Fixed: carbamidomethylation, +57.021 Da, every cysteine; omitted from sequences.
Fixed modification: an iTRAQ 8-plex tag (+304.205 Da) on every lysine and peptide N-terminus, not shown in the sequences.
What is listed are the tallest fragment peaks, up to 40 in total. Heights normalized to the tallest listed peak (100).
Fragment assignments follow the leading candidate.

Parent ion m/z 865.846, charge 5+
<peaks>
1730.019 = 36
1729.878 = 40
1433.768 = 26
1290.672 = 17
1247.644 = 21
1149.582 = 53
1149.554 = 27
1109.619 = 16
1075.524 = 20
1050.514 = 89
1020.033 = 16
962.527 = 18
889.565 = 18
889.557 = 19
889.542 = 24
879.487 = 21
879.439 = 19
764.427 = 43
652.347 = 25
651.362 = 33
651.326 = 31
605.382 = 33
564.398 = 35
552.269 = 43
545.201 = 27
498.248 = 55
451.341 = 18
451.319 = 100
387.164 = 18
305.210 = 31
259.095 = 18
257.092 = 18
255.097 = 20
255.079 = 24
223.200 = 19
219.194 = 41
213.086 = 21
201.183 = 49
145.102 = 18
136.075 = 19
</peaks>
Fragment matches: 451.319: y1 | 564.398: y2 | 889.565: y5 | 1433.768: y10 | 552.269: b2 | 764.427: b4 | 879.439: b5 | 1050.514: b7 | 1149.582: b8 | 545.201: int. PTCAD | 136.075: Y immonium | 305.210: whole tag
Shortlist:
1. SCVIDGNVASVMCSYNQVNGKPTCADPDLLK (prob. 90%)
PTMs: only the fixed ones | Formula: C162[13C]21H302N49[15N]3O59S4 | Intensity explained: 41% | Backbone bonds with an ion: 9 of 30 | Residues the ladder does not order: S1-C2, V3-I4, G6-N7, A9-K21, P22-D26, P27-L29

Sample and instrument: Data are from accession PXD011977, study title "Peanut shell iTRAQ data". The biological source of the sample is Arachis hypogaea. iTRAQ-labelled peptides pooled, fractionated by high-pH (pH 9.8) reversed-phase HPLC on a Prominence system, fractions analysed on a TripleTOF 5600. Conditions of this sample: run type: fraction series; material: shell; extract: high-pH reversed-phase peptide fraction; itraq channels: mixed treatment conditions. Digestion: trypsin. Instrument | TripleTOF 5600.